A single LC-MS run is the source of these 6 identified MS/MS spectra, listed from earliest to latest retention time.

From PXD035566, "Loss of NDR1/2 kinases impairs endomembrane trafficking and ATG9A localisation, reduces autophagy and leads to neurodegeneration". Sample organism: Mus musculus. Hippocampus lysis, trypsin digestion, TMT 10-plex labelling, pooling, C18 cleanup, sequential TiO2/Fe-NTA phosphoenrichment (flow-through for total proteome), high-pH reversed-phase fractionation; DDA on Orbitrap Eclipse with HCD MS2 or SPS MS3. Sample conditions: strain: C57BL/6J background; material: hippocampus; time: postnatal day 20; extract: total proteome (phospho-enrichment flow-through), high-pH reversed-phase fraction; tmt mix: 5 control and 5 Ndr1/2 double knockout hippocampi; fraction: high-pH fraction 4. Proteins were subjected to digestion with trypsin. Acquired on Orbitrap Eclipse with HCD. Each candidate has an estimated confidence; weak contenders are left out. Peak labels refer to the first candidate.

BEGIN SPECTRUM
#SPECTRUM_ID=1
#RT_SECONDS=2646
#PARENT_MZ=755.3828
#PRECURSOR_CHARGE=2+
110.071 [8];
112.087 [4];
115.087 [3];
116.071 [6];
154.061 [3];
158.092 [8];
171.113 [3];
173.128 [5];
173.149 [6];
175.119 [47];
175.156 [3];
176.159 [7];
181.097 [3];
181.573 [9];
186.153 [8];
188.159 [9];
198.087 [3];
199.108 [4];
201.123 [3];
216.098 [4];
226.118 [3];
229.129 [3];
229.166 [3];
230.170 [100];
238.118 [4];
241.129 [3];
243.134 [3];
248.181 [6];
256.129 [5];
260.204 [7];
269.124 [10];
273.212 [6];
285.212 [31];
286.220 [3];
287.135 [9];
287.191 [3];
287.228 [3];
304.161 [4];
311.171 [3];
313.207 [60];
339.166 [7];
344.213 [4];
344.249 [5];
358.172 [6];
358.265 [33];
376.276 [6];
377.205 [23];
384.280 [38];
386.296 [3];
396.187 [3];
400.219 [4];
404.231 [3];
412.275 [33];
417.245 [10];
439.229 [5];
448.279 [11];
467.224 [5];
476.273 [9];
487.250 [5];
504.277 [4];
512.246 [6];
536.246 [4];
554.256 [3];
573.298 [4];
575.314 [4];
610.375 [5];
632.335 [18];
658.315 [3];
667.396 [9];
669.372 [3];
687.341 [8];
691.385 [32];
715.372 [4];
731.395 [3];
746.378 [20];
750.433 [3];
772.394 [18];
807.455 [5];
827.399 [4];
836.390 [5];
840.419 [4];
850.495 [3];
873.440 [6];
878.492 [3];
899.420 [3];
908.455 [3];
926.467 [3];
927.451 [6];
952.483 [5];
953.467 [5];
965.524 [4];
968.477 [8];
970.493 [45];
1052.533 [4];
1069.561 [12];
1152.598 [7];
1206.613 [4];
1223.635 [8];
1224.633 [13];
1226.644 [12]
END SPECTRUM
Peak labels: 175.119 y1 +R; 304.161 y2 +E; 417.245 y3 +L; 504.277 y4 +S; 575.314 y5 +A; 632.335 y6 +G; 836.390 y8 +GM(ox); 377.205 b1 +(tmt)-M(ox); 476.273 b2 +V; 731.395 b5 +PTG; 1206.613 b10; 158.092 y1-NH3; 287.135 y2-NH3; 400.219 y3-NH3; 487.250 y4-NH3; 715.372 y7-CH4SO; 772.394 y8-CH4SO; 873.440 y9-CH4SO; 970.493 y10-CH4SO; 1069.561 y11-CH4SO; 412.275 b2-CH4SO; 610.375 b4-CH4SO; 667.396 b5-CH4SO; 448.279 a2; 746.378 parent-H2O^2; 112.087 imm R-NH3; 230.170 intact tag
Match: (tmt)-M(ox)VPTGM(ox)GASLER [0.99]
Bonds covered: 10 of 11
Organism: Mus musculus

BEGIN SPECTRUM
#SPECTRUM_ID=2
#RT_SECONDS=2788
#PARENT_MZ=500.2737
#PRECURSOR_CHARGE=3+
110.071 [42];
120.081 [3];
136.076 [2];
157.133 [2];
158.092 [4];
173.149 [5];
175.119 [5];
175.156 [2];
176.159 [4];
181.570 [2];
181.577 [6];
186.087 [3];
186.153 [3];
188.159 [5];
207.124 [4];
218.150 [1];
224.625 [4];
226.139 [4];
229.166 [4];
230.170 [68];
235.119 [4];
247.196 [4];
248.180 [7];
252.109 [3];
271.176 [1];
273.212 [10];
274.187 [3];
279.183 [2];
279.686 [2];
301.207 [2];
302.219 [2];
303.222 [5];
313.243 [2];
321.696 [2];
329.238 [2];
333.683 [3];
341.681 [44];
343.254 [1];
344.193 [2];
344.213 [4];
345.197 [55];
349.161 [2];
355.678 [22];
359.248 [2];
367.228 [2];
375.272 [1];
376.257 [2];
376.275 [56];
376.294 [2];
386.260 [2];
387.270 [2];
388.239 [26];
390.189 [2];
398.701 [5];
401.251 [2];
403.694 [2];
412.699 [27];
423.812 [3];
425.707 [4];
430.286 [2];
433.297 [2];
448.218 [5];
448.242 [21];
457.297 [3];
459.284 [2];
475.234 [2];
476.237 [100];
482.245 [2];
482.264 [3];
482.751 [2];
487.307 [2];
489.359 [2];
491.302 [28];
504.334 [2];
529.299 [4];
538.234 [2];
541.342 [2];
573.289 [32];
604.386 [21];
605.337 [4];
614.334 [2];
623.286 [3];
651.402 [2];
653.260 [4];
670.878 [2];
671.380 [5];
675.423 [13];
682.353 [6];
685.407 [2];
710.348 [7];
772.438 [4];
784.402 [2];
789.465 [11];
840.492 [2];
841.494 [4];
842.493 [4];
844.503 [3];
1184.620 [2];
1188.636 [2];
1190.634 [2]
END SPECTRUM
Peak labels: 376.275 y1 +K(tmt); 491.302 y2 +D; 604.386 y3 +L; 675.423 y4 +A; 789.465 y5 +N; 345.197 b1 +(tmt)-D; 476.237 b2 +M; 573.289 b3 +P; 710.348 b4 +H; 355.678 b4^2; 412.699 b5^2 +N; 448.218 b6^2 +A; 359.248 y1-NH3; 772.438 y5-NH3; 403.694 b5-H2O^2; 448.242 a2; 682.353 a4; 158.092 int NA-CO; 186.087 int NA; 207.124 int PH-CO; 235.119 int PH; 252.109 int HN; 349.161 int PHN; 110.071 imm H; 230.170 intact tag
Match: (tmt)-DMPHNALDK(tmt) [0.99]
Bonds covered: 8 of 8
Organism: Mus musculus

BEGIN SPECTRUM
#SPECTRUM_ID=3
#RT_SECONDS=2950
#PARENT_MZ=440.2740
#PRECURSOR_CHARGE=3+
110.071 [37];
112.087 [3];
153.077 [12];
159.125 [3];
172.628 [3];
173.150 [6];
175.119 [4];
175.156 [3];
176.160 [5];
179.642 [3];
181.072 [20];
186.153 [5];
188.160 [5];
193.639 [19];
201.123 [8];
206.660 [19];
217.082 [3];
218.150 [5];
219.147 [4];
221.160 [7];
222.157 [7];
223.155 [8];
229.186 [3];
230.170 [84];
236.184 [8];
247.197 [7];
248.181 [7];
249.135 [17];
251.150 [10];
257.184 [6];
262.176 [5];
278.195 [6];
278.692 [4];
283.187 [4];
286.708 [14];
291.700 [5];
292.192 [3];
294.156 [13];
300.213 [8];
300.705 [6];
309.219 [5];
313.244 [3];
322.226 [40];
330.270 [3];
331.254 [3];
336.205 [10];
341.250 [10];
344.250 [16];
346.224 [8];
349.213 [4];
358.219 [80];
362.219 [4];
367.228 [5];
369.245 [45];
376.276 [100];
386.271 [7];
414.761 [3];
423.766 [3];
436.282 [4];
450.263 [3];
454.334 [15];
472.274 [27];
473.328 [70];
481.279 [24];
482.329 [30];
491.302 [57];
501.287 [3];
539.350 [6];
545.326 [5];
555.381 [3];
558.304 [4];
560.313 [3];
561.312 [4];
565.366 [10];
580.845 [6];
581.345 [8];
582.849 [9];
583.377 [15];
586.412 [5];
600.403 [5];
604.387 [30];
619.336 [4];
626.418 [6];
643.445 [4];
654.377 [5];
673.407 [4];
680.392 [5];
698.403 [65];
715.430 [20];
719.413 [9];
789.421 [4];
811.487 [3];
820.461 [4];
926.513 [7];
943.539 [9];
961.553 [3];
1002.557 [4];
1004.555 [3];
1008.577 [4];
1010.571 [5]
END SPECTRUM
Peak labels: 376.276 y1 +K(tmt); 491.302 y2 +D; 604.387 y3 +L; 719.413 y4 +D; 820.461 y5 +T; 386.271 b1 +(tmt)-R; 193.639 b1^2; 600.403 b3 +LT; 300.705 b3^2; 715.430 b4 +D; 358.219 b4^2; 414.761 b5^2 +L; 943.539 b6 +D; 472.274 b6^2; 482.329 b2-NH3; 583.377 b3-NH3; 291.700 b3-H2O^2; 292.192 b3-NH3^2; 698.403 b4-NH3; 349.213 b4-H2O^2; 811.487 b5-NH3; 926.513 b6-NH3; 217.082 int TD; 112.087 imm R-NH3; 230.170 intact tag
Match: (tmt)-RLTDLDK(tmt) [0.99]
Bonds covered: 6 of 6
Organism: Mus musculus

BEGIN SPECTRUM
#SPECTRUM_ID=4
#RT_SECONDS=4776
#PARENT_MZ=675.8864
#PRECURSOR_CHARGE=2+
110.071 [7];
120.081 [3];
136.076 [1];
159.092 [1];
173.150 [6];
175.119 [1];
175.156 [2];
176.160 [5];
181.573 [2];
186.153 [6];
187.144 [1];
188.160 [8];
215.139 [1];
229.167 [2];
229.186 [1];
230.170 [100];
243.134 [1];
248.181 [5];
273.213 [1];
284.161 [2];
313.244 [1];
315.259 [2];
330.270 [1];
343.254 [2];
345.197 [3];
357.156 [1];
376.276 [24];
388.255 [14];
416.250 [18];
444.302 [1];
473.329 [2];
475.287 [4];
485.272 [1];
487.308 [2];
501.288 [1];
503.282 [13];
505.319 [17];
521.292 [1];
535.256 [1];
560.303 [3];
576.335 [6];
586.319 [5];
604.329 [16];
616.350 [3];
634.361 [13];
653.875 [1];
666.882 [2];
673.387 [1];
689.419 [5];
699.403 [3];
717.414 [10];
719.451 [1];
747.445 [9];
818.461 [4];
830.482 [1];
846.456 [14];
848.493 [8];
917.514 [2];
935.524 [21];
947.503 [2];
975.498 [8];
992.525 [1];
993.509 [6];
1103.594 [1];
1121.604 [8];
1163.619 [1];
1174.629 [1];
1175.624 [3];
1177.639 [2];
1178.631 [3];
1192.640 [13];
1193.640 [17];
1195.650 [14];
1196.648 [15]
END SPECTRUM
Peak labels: 376.276 y1 +K(tmt); 505.319 y2 +E; 634.361 y3 +E; 747.445 y4 +L; 848.493 y5 +T; 935.524 y6 +S; 416.250 b1 +(tmt)-W; 503.282 b2 +S; 604.329 b3 +T; 717.414 b4 +L; 846.456 b5 +E; 975.498 b6 +E; 487.308 y2-H2O; 616.350 y3-H2O; 830.482 y5-H2O; 917.514 y6-H2O; 485.272 b2-H2O; 586.319 b3-H2O; 699.403 b4-H2O; 388.255 a1; 475.287 a2; 576.335 a3; 689.419 a4; 818.461 a5; 947.503 a6; 666.882 parent-H2O^2; 187.144 int TL-CO; 215.139 int TL; 243.134 int LE; 159.092 imm W; 230.170 intact tag
Match: (tmt)-WSTLEEK(tmt) [0.99]
Bonds covered: 6 of 6
Organism: Mus musculus

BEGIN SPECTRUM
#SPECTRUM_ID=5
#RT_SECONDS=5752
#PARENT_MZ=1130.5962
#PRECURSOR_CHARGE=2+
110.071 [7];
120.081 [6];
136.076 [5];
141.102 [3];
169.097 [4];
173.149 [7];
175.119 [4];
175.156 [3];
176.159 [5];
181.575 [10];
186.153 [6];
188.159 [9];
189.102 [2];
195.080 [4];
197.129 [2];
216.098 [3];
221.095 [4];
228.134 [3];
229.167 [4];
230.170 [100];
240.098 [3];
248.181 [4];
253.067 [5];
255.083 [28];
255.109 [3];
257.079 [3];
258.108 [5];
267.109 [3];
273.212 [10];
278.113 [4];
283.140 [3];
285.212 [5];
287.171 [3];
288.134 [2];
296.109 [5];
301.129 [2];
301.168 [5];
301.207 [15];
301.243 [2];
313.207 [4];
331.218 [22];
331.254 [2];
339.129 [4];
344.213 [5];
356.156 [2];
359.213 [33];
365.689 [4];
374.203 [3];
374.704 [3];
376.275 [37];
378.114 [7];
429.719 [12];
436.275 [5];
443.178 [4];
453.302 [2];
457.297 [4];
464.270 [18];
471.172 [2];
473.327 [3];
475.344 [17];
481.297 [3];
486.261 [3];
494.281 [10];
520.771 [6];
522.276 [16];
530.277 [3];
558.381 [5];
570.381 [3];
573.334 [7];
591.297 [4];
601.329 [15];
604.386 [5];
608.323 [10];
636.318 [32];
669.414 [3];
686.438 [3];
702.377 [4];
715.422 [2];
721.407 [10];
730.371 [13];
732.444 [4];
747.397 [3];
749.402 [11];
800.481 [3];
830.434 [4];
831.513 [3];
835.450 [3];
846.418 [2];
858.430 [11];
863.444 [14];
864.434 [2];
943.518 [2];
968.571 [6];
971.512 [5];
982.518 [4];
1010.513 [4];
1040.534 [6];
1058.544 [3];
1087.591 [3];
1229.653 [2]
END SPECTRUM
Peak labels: 376.275 y1 +K(tmt); 475.344 y2 +V; 604.386 y3 +E; 732.444 y4 +Q; 831.513 y5 +V; 359.213 b1 +(tmt)-E; 522.276 b2 +Y; 636.318 b3 +N; 749.402 b4 +L; 863.444 b5 +N; 1010.513 b6 +F; 715.422 y4-NH3; 747.397 y12-H2O^2; 846.418 b5-NH3; 331.218 a1; 494.281 a2; 608.323 a3; 721.407 a4; 835.450 a5; 982.518 a6; 120.081 imm F; 136.076 imm Y; 230.170 intact tag
Match: (tmt)-EYNLNFSGSSTVQEVK(tmt) [0.99]
Bonds covered: 11 of 15
Organism: Mus musculus

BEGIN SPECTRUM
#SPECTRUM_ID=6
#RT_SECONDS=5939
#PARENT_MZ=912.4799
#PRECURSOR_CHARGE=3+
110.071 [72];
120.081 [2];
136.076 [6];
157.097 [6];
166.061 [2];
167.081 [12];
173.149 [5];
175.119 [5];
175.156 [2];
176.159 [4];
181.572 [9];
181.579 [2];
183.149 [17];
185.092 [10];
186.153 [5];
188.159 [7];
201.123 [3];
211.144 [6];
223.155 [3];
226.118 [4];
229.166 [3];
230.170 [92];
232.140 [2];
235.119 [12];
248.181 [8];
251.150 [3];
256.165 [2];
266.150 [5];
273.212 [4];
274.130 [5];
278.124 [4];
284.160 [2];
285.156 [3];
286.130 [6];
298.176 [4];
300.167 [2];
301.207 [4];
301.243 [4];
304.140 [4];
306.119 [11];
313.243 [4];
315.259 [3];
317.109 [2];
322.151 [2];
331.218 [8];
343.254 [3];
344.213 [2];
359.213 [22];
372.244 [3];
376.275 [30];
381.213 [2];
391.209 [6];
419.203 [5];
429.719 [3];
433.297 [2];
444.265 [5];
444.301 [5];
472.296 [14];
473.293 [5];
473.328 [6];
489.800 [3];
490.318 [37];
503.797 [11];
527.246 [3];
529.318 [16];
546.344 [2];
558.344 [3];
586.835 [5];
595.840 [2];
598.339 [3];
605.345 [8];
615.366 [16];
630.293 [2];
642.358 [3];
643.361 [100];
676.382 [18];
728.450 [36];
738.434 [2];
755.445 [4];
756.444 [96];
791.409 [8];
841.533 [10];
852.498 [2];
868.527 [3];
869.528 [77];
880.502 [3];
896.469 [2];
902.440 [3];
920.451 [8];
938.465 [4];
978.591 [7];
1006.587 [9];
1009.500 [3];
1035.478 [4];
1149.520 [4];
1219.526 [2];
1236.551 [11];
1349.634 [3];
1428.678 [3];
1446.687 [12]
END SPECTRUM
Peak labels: 376.275 y1 +K(tmt); 490.318 y2 +N; 605.345 y3 +D; 676.382 y4 +A; 791.409 y5 +D; 920.451 y6 +E; 1035.478 y7 +D; 1149.520 y8 +N; 1236.551 y9 +S; 1349.634 y10 +I; 1446.687 y11 +P; 359.213 b1 +(tmt)-E; 472.296 b2 +I; 529.318 b3 +G; 643.361 b4 +N; 756.444 b5 +L; 869.528 b6 +L; 1006.587 b7 +H; 503.797 b7^2; 595.840 b9^2 +PS; 473.293 y2-NH3; 902.440 y6-H2O; 1219.526 y9-NH3; 1428.678 y11-H2O; 738.434 b5-H2O; 852.498 b6-NH3; 586.835 b9-H2O^2; 331.218 a1; 444.301 a2; 615.366 a4; 728.450 a5; 841.533 a6; 978.591 a7; 157.097 int PS-CO; 167.081 int PS-H2O; 183.149 int PI-CO; 185.092 int PS; 201.123 int IS; 211.144 int PI; 223.155 int LH-CO; 235.119 int HP; 251.150 int LH; 266.150 int PSV-H2O; 284.160 int PSV; 285.156 int IGN; 298.176 int PIS; 304.140 int HPS-H2O; 317.109 int SND; 322.151 int HPS; 381.213 int PSVP; 527.246 int PISND; 110.071 imm H; 230.170 intact tag
Match: (tmt)-EIGNLLHPSVPISNDEDADNK(tmt) [0.99]
Bonds covered: 19 of 20
Organism: Mus musculus